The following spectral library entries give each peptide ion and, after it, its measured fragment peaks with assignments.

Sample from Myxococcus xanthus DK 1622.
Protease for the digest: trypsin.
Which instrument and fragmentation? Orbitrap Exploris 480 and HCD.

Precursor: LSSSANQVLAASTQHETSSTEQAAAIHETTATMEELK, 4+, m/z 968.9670
productMz 1029.497 | RelativeIntensity 1000 | label y(29)^3
productMz 992.134 | RelativeIntensity 880 | label y(28)^3 iso1
productMz 1062.521 | RelativeIntensity 557 | label y(30)^3
productMz 1143.215 | RelativeIntensity 506 | label y(32)^3
productMz 1196.239 | RelativeIntensity 431 | label y(34)^3 iso1
productMz 991.804 | RelativeIntensity 394 | label y(28)^3
productMz 944.767 | RelativeIntensity 367
productMz 1289.604 | RelativeIntensity 358 | label y(11)
productMz 960.465 | RelativeIntensity 344
productMz 965.216 | RelativeIntensity 314 | label parent-NH3^4 iso2
productMz 964.966 | RelativeIntensity 308 | label parent-NH3^4 iso1
productMz 960.214 | RelativeIntensity 301
productMz 1224.915 | RelativeIntensity 257 | label y(35)^3
productMz 914.937 | RelativeIntensity 255
productMz 1023.496 | RelativeIntensity 242 | label y(9)
productMz 1450.657 | RelativeIntensity 234
productMz 964.715 | RelativeIntensity 233 | label parent-NH3^4
productMz 1105.201 | RelativeIntensity 230 | label y(31)^3
productMz 1166.898 | RelativeIntensity 217 | label y(33)^3
productMz 270.144 | RelativeIntensity 214 | label b(3)-H2O
productMz 915.190 | RelativeIntensity 205
productMz 1125.540 | RelativeIntensity 190 | label y(21)^2 iso1
productMz 645.308 | RelativeIntensity 182 | label y(11)^2
productMz 870.397 | RelativeIntensity 181
productMz 1189.560 | RelativeIntensity 175 | label y(22)^2
productMz 919.445 | RelativeIntensity 173
productMz 787.391 | RelativeIntensity 166 | label b(8)
productMz 1195.901 | RelativeIntensity 163 | label y(34)^3
productMz 671.299 | RelativeIntensity 161 | label b(7)-NH3
productMz 1219.589 | RelativeIntensity 158
productMz 944.443 | RelativeIntensity 158 | label y(26)^3
productMz 260.196 | RelativeIntensity 158 | label y(2)
productMz 1253.924 | RelativeIntensity 151 | label y(36)^3
productMz 1152.550 | RelativeIntensity 146 | label y(10)
productMz 428.216 | RelativeIntensity 139 | label b(5)-H2O
productMz 770.367 | RelativeIntensity 137 | label b(8)-NH3
productMz 839.395 | RelativeIntensity 132
productMz 964.463 | RelativeIntensity 130 | label parent-H2O^4
productMz 914.692 | RelativeIntensity 128
productMz 1024.163 | RelativeIntensity 126
productMz 357.177 | RelativeIntensity 121 | label b(4)-H2O
productMz 1258.093 | RelativeIntensity 118 | label y(23)^2
productMz 315.131 | RelativeIntensity 111
productMz 959.955 | RelativeIntensity 110
productMz 1137.551 | RelativeIntensity 109
productMz 763.375 | RelativeIntensity 108
productMz 1125.039 | RelativeIntensity 108 | label y(21)^2
productMz 1099.530 | RelativeIntensity 108
productMz 941.207 | RelativeIntensity 98
productMz 1416.149 | RelativeIntensity 98 | label y(26)^2
productMz 910.435 | RelativeIntensity 96
productMz 446.226 | RelativeIntensity 95 | label b(5)
productMz 1074.526 | RelativeIntensity 95 | label y(20)^2
productMz 1402.703 | RelativeIntensity 94 | label y(12)
productMz 560.271 | RelativeIntensity 93 | label b(6)
productMz 1234.578 | RelativeIntensity 90
productMz 1487.199 | RelativeIntensity 90 | label y(28)^2
productMz 737.367 | RelativeIntensity 88 | label y(13)^2
productMz 658.314 | RelativeIntensity 85
productMz 688.325 | RelativeIntensity 85 | label b(7)
productMz 1543.741 | RelativeIntensity 84 | label y(29)^2
productMz 951.478 | RelativeIntensity 82
productMz 919.193 | RelativeIntensity 82
productMz 882.428 | RelativeIntensity 80
How sure: 99%

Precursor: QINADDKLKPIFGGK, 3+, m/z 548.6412
productMz 542.971 | RelativeIntensity 1000 | label parent-NH3^3
productMz 542.639 | RelativeIntensity 796 | label parent-H2O^3
productMz 618.361 | RelativeIntensity 645 | label y(6)
productMz 701.888 | RelativeIntensity 593 | label y(13)^2
productMz 644.868 | RelativeIntensity 237 | label y(12)^2
productMz 408.225 | RelativeIntensity 209 | label y(4)
productMz 309.684 | RelativeIntensity 184 | label y(6)^2
productMz 339.165 | RelativeIntensity 172 | label b(3)-NH3
productMz 551.835 | RelativeIntensity 172 | label y(10)^2
productMz 609.350 | RelativeIntensity 168 | label y(11)^2
productMz 746.458 | RelativeIntensity 153 | label y(7)
productMz 693.377 | RelativeIntensity 146 | label y(13)-NH3^2
productMz 261.156 | RelativeIntensity 145 | label y(3)
productMz 494.322 | RelativeIntensity 126 | label y(9)^2
productMz 771.924 | RelativeIntensity 115
productMz 846.415 | RelativeIntensity 102
productMz 859.542 | RelativeIntensity 102 | label y(8)
productMz 524.247 | RelativeIntensity 101 | label b(5)-H2O
productMz 550.268 | RelativeIntensity 101
productMz 659.665 | RelativeIntensity 99
productMz 474.765 | RelativeIntensity 98
productMz 504.778 | RelativeIntensity 97 | label b(9)-H2O^2
productMz 657.320 | RelativeIntensity 97
productMz 763.380 | RelativeIntensity 93
productMz 639.274 | RelativeIntensity 91 | label b(6)-H2O
productMz 600.342 | RelativeIntensity 77 | label y(11)-H2O^2
productMz 537.296 | RelativeIntensity 73
productMz 881.439 | RelativeIntensity 72 | label b(8)-NH3
productMz 758.431 | RelativeIntensity 68 | label y(14)^2
productMz 626.639 | RelativeIntensity 67
productMz 866.409 | RelativeIntensity 66
productMz 707.369 | RelativeIntensity 65
productMz 536.966 | RelativeIntensity 64
productMz 382.192 | RelativeIntensity 63
productMz 521.310 | RelativeIntensity 60 | label y(5)
productMz 767.367 | RelativeIntensity 60 | label b(7)-H2O
productMz 536.633 | RelativeIntensity 57
productMz 603.349 | RelativeIntensity 56
productMz 897.543 | RelativeIntensity 52
productMz 474.263 | RelativeIntensity 52
productMz 764.409 | RelativeIntensity 51
productMz 788.905 | RelativeIntensity 48
productMz 468.261 | RelativeIntensity 47 | label y(13)^3
productMz 449.258 | RelativeIntensity 46
productMz 472.247 | RelativeIntensity 46
productMz 842.497 | RelativeIntensity 45
productMz 800.486 | RelativeIntensity 44
productMz 490.265 | RelativeIntensity 44
productMz 706.851 | RelativeIntensity 43
productMz 525.243 | RelativeIntensity 43
productMz 736.331 | RelativeIntensity 42
productMz 863.432 | RelativeIntensity 42
productMz 717.430 | RelativeIntensity 41
productMz 614.372 | RelativeIntensity 41
productMz 785.416 | RelativeIntensity 40
productMz 258.160 | RelativeIntensity 40
productMz 497.279 | RelativeIntensity 40
productMz 373.732 | RelativeIntensity 40 | label y(7)^2
productMz 347.169 | RelativeIntensity 39
productMz 546.813 | RelativeIntensity 39
productMz 448.751 | RelativeIntensity 38
productMz 862.443 | RelativeIntensity 38
productMz 338.181 | RelativeIntensity 35 | label b(3)-H2O
productMz 410.199 | RelativeIntensity 34 | label b(4)-NH3
How sure: 99%

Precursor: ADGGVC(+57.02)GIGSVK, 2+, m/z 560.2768
productMz 720.371 | RelativeIntensity 1000 | label y(7)
productMz 933.482 | RelativeIntensity 324 | label y(10)
productMz 551.787 | RelativeIntensity 283
productMz 390.234 | RelativeIntensity 203 | label y(4)
productMz 588.311 | RelativeIntensity 201
productMz 532.291 | RelativeIntensity 197
productMz 283.104 | RelativeIntensity 180 | label b(4)-H2O
productMz 731.370 | RelativeIntensity 180
productMz 819.438 | RelativeIntensity 160 | label y(8)
productMz 301.113 | RelativeIntensity 123 | label b(4)
productMz 372.184 | RelativeIntensity 116 | label a(5)
productMz 876.458 | RelativeIntensity 107 | label y(9)
productMz 808.396 | RelativeIntensity 105
productMz 894.428 | RelativeIntensity 94
productMz 284.056 | RelativeIntensity 84
productMz 551.305 | RelativeIntensity 83
productMz 255.110 | RelativeIntensity 81
productMz 702.382 | RelativeIntensity 79
productMz 354.175 | RelativeIntensity 76
productMz 360.688 | RelativeIntensity 76 | label y(7)^2
productMz 1020.446 | RelativeIntensity 75
productMz 963.499 | RelativeIntensity 74
productMz 843.389 | RelativeIntensity 70
productMz 703.340 | RelativeIntensity 68 | label y(7)-NH3
productMz 410.218 | RelativeIntensity 67 | label y(8)^2
productMz 945.481 | RelativeIntensity 67
productMz 1023.476 | RelativeIntensity 59
productMz 816.425 | RelativeIntensity 58
productMz 757.274 | RelativeIntensity 58
productMz 400.180 | RelativeIntensity 56 | label b(5)
productMz 329.143 | RelativeIntensity 54 | label int DGGV
productMz 636.341 | RelativeIntensity 54
productMz 301.150 | RelativeIntensity 50
productMz 835.398 | RelativeIntensity 49
productMz 467.243 | RelativeIntensity 48 | label y(10)^2
productMz 905.421 | RelativeIntensity 45
productMz 809.389 | RelativeIntensity 45
productMz 1060.525 | RelativeIntensity 44
productMz 313.042 | RelativeIntensity 43
productMz 543.268 | RelativeIntensity 42
productMz 1048.495 | RelativeIntensity 41 | label y(11)
productMz 878.402 | RelativeIntensity 41
productMz 285.051 | RelativeIntensity 38
productMz 917.467 | RelativeIntensity 37
productMz 516.257 | RelativeIntensity 37
productMz 964.489 | RelativeIntensity 36
productMz 447.717 | RelativeIntensity 36
productMz 907.437 | RelativeIntensity 35
productMz 805.389 | RelativeIntensity 35
productMz 889.484 | RelativeIntensity 33
productMz 315.165 | RelativeIntensity 33 | label int GIGS
productMz 631.358 | RelativeIntensity 33
productMz 278.153 | RelativeIntensity 32
productMz 529.753 | RelativeIntensity 32
productMz 550.792 | RelativeIntensity 31
productMz 515.261 | RelativeIntensity 31
productMz 333.213 | RelativeIntensity 31 | label y(3)
productMz 704.843 | RelativeIntensity 30
productMz 739.254 | RelativeIntensity 30
productMz 366.186 | RelativeIntensity 30
productMz 283.139 | RelativeIntensity 30
productMz 1049.515 | RelativeIntensity 30
productMz 605.307 | RelativeIntensity 30
productMz 1007.438 | RelativeIntensity 29
How sure: 99%

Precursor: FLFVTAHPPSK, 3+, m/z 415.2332
productMz 359.206 | RelativeIntensity 1000
productMz 737.395 | RelativeIntensity 763 | label y(7)
productMz 428.250 | RelativeIntensity 752 | label y(4)
productMz 375.225 | RelativeIntensity 596
productMz 344.977 | RelativeIntensity 572
productMz 620.352 | RelativeIntensity 453
productMz 713.399 | RelativeIntensity 411
productMz 326.699 | RelativeIntensity 346
productMz 261.160 | RelativeIntensity 324 | label b(2)
productMz 320.531 | RelativeIntensity 323
productMz 717.406 | RelativeIntensity 315
productMz 584.352 | RelativeIntensity 287
productMz 749.443 | RelativeIntensity 269
productMz 492.270 | RelativeIntensity 230 | label y(9)^2
productMz 473.284 | RelativeIntensity 225
productMz 515.337 | RelativeIntensity 207
productMz 486.234 | RelativeIntensity 201
productMz 836.463 | RelativeIntensity 196 | label y(8)
productMz 685.410 | RelativeIntensity 183
productMz 458.308 | RelativeIntensity 176
productMz 331.694 | RelativeIntensity 158
productMz 326.969 | RelativeIntensity 157
productMz 316.153 | RelativeIntensity 154
productMz 565.313 | RelativeIntensity 152 | label y(5)
productMz 480.299 | RelativeIntensity 151
productMz 418.738 | RelativeIntensity 143 | label y(8)^2
productMz 366.221 | RelativeIntensity 139
productMz 369.204 | RelativeIntensity 139 | label y(7)^2
productMz 331.199 | RelativeIntensity 116 | label y(3)
productMz 456.299 | RelativeIntensity 108
productMz 300.157 | RelativeIntensity 99
productMz 410.242 | RelativeIntensity 96 | label y(4)-H2O
productMz 387.274 | RelativeIntensity 87
productMz 341.256 | RelativeIntensity 87
productMz 636.353 | RelativeIntensity 86 | label y(6)
productMz 514.296 | RelativeIntensity 85
productMz 345.228 | RelativeIntensity 85
productMz 288.205 | RelativeIntensity 83
productMz 600.389 | RelativeIntensity 76
productMz 530.346 | RelativeIntensity 75
productMz 373.151 | RelativeIntensity 73
productMz 619.348 | RelativeIntensity 71
productMz 528.299 | RelativeIntensity 70
productMz 603.359 | RelativeIntensity 70
productMz 695.387 | RelativeIntensity 68
productMz 271.176 | RelativeIntensity 67
productMz 431.772 | RelativeIntensity 66
productMz 566.337 | RelativeIntensity 65
productMz 358.637 | RelativeIntensity 65
productMz 529.355 | RelativeIntensity 63
productMz 715.413 | RelativeIntensity 62
productMz 314.168 | RelativeIntensity 61 | label y(3)-NH3
productMz 283.160 | RelativeIntensity 60 | label y(5)^2
productMz 731.435 | RelativeIntensity 58
productMz 652.389 | RelativeIntensity 53
productMz 357.191 | RelativeIntensity 52
productMz 483.266 | RelativeIntensity 52 | label y(9)-H2O^2
productMz 719.392 | RelativeIntensity 50 | label y(7)-H2O
productMz 310.152 | RelativeIntensity 47 | label int TAH
productMz 692.390 | RelativeIntensity 47
productMz 617.339 | RelativeIntensity 45
productMz 737.553 | RelativeIntensity 44
productMz 371.176 | RelativeIntensity 44
productMz 567.296 | RelativeIntensity 44
How sure: 99%